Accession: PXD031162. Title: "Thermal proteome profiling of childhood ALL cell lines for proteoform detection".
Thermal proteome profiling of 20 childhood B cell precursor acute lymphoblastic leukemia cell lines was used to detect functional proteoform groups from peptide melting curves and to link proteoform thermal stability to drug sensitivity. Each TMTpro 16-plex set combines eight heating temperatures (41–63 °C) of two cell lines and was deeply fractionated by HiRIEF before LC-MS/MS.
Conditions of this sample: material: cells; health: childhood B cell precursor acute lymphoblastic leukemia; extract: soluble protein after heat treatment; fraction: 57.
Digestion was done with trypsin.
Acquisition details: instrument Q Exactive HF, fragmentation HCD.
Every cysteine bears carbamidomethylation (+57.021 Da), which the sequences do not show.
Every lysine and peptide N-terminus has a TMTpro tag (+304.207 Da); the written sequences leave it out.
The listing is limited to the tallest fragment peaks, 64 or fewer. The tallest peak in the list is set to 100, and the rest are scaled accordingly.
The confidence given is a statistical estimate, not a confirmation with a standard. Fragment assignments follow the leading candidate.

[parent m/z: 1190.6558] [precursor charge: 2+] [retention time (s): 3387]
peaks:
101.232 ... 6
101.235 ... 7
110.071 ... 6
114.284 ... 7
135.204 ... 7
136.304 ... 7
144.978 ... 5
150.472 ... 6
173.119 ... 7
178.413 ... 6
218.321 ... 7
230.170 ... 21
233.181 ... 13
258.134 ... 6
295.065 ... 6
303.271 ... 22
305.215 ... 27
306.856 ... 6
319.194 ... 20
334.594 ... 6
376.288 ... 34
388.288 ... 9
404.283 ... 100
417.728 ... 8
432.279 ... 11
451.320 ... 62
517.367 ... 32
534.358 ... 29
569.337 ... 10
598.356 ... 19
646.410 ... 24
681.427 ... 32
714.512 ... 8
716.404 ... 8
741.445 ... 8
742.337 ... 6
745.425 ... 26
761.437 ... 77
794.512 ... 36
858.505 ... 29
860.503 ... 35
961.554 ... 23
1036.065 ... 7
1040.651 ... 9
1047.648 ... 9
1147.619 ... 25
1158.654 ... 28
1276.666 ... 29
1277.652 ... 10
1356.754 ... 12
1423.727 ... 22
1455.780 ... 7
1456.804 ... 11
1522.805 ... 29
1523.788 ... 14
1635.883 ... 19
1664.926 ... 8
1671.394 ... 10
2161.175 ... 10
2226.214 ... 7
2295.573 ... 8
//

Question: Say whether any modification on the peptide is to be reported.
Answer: Yes, the peptide bears oxidation on M14.

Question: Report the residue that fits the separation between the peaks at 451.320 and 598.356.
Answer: Peak-to-peak difference 147.036; matches methionine (M) with oxidation, residue mass 147.035.

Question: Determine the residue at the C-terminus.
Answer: K = lysine.

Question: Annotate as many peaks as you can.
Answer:
| m/z | ion |
|---|---|
| 451.320 | y1 +K |
| 598.356 | y2 +M[Oxidation] |
| 745.425 | y3 +F |
| 858.505 | y4 +L |
| 404.283 | b1 +V |
| 517.367 | b2 +L |
| 646.410 | b3 +E |
| 761.437 | b4 +D |
| 860.503 | b5 +V |
| 961.554 | b6 +T |
| 1147.619 | b8 +GE |
| 1276.666 | b9 +E |
| 1423.727 | b10 +F |
| 1522.805 | b11 +V |
| 1635.883 | b12 +L |
| 534.358 | y2-CH4SO |
| 681.427 | y3-CH4SO |
| 794.512 | y4-CH4SO |
| 1040.651 | y6-CH4SO |
| 1456.804 | y10-CH4SO |
| 376.288 | a1 |
| 1158.654 | p-CH4SO++ |
| 305.215 | tag ion |

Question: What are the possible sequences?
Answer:
1. VLEDVTGEEFVLFM[Oxidation]K, probability 99%